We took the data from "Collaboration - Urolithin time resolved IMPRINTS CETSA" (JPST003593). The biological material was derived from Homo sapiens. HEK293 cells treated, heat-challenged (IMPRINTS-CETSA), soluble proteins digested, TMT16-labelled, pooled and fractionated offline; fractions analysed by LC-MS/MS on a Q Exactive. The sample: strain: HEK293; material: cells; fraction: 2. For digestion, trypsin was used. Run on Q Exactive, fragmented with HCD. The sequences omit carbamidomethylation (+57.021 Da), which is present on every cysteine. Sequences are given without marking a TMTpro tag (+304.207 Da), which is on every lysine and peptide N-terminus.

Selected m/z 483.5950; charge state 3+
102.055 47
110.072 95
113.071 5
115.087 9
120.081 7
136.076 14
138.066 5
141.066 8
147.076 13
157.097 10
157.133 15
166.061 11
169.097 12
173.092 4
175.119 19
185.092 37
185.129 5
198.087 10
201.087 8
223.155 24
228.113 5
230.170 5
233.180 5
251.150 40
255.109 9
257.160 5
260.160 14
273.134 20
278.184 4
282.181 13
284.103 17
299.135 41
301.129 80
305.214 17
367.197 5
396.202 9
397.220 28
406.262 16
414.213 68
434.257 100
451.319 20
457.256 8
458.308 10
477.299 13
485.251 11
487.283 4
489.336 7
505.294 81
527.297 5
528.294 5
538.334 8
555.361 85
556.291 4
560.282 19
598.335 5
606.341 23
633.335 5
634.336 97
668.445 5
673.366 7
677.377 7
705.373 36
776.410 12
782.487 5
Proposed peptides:
- EAEAAIYHLQ, 0.99
Mods: only the fixed ones
Chemical formula: C59[13C]7H102N14[15N]2O20
Bond coverage: 9 of 9
Source protein: Pyruvate kinase PKM (PKM, P14618)
Cleavage: one end was not made by the enzyme
Residues the ladder does not order: none
Marked peaks:
102.06  E immonium
110.07  H immonium
136.08  Y immonium
147.08  y1
157.13  AI-CO internal
173.09  AE-CO internal
185.13  AI internal
201.09  AE internal
223.16  HL-CO internal
251.15  HL internal
260.16  y2
273.13  YH-CO internal
301.13  YH internal
305.21  intact tag
397.22  y3
406.26  a1
414.21  IYH internal
434.26  b1
477.30  a2
485.25  AIYH internal
487.28  b2-H2O
505.29  b2
527.30  IYHL internal
560.28  y4
606.34  a3
634.34  b3
673.37  y5
677.38  a4
705.37  b4
776.41  b5